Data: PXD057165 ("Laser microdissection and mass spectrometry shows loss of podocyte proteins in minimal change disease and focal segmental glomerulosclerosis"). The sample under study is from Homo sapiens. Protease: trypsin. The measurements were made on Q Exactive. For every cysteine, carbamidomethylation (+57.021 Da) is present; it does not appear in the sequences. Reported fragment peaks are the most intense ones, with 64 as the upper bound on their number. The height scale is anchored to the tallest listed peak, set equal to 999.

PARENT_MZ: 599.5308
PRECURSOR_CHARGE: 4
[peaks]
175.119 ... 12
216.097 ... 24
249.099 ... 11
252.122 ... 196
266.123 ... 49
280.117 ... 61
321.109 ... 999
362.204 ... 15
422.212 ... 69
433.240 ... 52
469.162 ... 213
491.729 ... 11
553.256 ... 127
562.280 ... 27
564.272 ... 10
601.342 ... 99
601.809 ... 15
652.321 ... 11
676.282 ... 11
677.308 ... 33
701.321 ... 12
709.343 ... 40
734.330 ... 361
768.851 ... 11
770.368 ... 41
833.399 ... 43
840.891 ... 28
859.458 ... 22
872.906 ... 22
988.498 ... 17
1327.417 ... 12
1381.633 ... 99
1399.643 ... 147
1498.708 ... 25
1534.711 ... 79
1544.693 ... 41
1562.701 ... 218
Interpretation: unidentified
Observed mass: 2394.094 Da